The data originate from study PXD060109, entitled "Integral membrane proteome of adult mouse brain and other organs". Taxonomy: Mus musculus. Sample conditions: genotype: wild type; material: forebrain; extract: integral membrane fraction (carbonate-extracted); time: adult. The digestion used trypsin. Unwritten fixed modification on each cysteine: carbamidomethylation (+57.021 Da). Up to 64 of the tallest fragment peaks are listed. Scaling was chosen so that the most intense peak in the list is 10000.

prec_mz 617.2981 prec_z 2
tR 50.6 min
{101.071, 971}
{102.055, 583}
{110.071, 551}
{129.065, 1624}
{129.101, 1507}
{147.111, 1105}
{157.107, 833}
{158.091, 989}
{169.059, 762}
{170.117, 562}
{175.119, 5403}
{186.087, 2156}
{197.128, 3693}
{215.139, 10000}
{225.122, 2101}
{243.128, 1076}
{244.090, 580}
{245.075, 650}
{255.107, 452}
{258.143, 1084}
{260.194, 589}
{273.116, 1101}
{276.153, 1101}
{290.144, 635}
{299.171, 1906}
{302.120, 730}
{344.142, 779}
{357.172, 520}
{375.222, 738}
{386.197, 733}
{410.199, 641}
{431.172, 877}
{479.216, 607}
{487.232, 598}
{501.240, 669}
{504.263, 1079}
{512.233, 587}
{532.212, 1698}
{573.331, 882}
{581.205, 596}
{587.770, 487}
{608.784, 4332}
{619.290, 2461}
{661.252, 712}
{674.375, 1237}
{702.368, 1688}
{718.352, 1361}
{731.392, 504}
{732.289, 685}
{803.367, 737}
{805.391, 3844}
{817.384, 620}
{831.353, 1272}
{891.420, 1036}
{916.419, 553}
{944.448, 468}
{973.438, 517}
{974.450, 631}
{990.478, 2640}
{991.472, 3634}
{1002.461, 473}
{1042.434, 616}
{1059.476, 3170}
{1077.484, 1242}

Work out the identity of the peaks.
mz,ion
175.12,y1
290.14,y2
573.33,y5
702.37,y6
817.38,y7
1077.48,y9
532.21,b4
661.25,b5
732.29,b6
831.35,b7
944.45,b8
1059.48,b9
157.11,y1-H2O
158.09,y1-NH3
273.12,y2-NH3
386.20,y3-NH3
1042.43,b9-NH3
803.37,a7
608.78,precursor-NH3 2+
102.06,imm(E)

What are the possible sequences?
RMEDEAVLDR 99%

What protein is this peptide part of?
Solute carrier family 4 (anion exchanger), member 4 (Slc4a4, A0A571BE55), residues 35 to 44.